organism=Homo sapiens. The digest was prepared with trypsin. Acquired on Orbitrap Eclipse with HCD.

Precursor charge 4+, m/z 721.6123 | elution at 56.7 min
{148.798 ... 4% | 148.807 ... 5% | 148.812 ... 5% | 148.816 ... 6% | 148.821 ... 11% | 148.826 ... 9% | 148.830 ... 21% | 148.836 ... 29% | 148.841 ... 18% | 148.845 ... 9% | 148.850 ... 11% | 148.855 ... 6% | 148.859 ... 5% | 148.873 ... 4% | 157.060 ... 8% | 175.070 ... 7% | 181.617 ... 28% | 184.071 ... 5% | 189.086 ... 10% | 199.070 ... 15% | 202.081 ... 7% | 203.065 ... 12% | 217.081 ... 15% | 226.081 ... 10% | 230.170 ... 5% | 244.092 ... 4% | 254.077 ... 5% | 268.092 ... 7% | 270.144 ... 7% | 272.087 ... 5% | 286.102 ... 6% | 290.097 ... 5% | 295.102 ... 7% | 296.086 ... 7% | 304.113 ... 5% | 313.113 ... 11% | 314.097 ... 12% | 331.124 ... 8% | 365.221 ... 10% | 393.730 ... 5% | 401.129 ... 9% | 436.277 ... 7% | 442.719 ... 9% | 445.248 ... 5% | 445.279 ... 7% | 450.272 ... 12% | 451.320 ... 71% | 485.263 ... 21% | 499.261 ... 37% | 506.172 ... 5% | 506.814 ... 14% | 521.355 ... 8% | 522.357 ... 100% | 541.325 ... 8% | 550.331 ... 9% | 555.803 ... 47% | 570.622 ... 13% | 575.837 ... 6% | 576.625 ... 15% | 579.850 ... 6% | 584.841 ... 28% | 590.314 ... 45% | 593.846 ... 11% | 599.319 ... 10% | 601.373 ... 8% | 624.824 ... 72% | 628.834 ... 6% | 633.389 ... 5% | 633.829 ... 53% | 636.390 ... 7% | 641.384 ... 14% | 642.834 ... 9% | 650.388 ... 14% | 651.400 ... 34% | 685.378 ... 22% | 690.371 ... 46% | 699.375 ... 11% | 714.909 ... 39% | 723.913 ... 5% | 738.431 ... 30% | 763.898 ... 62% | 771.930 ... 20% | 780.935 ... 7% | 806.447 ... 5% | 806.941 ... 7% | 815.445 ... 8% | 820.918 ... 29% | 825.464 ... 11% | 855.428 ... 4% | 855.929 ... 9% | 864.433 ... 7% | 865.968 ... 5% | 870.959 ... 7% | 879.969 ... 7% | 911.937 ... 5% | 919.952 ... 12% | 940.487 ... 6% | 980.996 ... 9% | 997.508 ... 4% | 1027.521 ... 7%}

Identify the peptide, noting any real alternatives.
(tmtpro)-RAS(ph)QGLLSSIENSESDSSEAK(tmtpro) 0.99

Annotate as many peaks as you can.
int. SS-H2O (157.060), int. SS (175.070), int. NS-H2O (184.071), int. SE-CO (189.086), int. SE-H2O (199.070), int. NS (202.081), int. SD (203.065), int. SE (217.081), int. EN-H2O (226.081), int. EN (244.092), int. SDS-H2O (272.087), int. SES-H2O (286.102), int. SDS (290.097), int. SES (304.113), int. ENS-H2O (313.113), int. ENS (331.124), b4-H3PO4^2+ (365.221), b5-H3PO4^2+ (393.730), b5^2+ (442.719), b6-H3PO4^2+ (450.272), y1 (451.320), b6^2+ (499.261), b7-H3PO4^2+ (506.814), y2 (522.357), b8-H3PO4^2+ (550.331), b7^2+ (555.803), b8-H2O^2+ (590.314), b9-H3PO4^2+ (593.846), b8^2+ (599.319), b3-H3PO4 (601.373), y3-H2O (633.389), b9-H2O^2+ (633.829), b9^2+ (642.834), b10-H3PO4^2+ (650.388), y3 (651.400), b10-H2O^2+ (690.371), b10^2+ (699.375), b11-H3PO4^2+ (714.909), y4 (738.431), b11^2+ (763.898), b12-H3PO4^2+ (771.930), b13-H3PO4^2+ (815.445), b12^2+ (820.918), y5 (825.464), b13-H2O^2+ (855.428), b13-NH3^2+ (855.929), b13^2+ (864.433), b14-H3PO4^2+ (879.969), b14-H2O^2+ (919.952), y6 (940.487), b16-H3PO4^2+ (980.996), b6 (997.508), y7 (1027.521)

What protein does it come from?
Telomere-associated protein RIF1 (RIF1, Q5UIP0), residues 1540 to 1560.

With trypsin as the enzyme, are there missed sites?
1 left uncut: after R1.

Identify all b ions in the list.
b5, b6, b7, b8, b9, b10, b11, b12 and b13.

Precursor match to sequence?
Theoretical m/z 721.6112; mass error +1.6 ppm.